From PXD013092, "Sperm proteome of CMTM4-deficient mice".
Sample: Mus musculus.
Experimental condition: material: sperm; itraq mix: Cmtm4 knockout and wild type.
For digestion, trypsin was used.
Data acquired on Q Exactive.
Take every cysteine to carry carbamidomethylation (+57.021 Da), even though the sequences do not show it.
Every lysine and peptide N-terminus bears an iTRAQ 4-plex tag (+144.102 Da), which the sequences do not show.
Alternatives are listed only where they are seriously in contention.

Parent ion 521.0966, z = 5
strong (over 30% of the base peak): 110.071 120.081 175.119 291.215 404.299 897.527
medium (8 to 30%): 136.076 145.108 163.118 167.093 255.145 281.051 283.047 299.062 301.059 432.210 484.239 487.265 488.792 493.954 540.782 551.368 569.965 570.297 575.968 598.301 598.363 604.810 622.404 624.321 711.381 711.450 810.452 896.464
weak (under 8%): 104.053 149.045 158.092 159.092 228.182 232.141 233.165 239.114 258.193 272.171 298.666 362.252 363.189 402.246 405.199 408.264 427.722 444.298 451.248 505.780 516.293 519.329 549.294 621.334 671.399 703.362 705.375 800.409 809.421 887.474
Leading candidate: VNEHTQNLQIHTGHILAFLK (almost certain)
Mods: only the fixed ones
Formula: C112[13C]6H189N33[15N]2O31
Calculated monoisotopic mass: 2600.4431 Da
Precursor mass error: +1.4 ppm
Share of listed intensity explained: 45%
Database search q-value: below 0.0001
From protein: Archaemetzincin-2 (Amz2, Q400C8)
Taxon: Mus musculus
Measured neutral mass: 2600.447 Da
Order not shown by the fragments: V1-E3, Q6-N7, I10-L16
Peak labels:
110.071  imm. H
120.081  imm. F
145.108  tag ion
239.114  internal HT
291.215  y1+
363.189  b5++
404.299  y2+
484.239  b7++
487.265  b3+
540.782  b8++
551.368  y3+
604.810  b9++
622.404  y4+
624.321  b4+
800.409  b13-NH3++